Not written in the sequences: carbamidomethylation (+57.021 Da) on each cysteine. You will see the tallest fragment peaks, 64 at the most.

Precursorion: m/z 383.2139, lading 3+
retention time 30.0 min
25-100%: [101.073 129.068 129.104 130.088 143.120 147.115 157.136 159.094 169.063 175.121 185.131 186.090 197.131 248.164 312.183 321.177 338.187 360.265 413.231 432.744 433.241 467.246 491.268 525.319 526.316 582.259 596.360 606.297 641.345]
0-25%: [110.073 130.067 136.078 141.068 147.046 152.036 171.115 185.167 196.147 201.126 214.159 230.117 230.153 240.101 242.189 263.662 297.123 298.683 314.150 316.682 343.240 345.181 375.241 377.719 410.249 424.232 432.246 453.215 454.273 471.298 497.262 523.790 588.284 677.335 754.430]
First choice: KITQADGWTK 0.99
Elemental formula: C51H82N14O16
Calculated mass: 1146.6033 Da
Bonds covered: 7 of 9
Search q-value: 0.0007
Protein match: DNA-binding protein (BTBSAS_100025, A0A291BV87)
Measured neutral mass: 1146.620 Da
Order not shown by the fragments: K1-I2, G7-W8
Interpreted peaks:
- 147.12: y1
- 248.16: y2
- 491.27: y4
- 606.30: y5
- 677.34: y6
- 242.19: b2
- 343.24: b3
- 471.30: b4
- 129.10: y1-H2O
- 130.09: y1-NH3
- 230.15: y2-H2O
- 588.28: y5-H2O
- 454.27: b4-NH3
- 101.07: imm Q
- 159.09: imm W

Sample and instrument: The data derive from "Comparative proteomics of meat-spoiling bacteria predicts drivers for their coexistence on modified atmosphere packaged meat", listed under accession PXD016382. Sample conditions: material: bacterial cells; medium: meat simulation medium; time: exponential growth phase. Proteins were subjected to digestion with trypsin. Fragmentation: HCD; instrument: Q Exactive HF-X.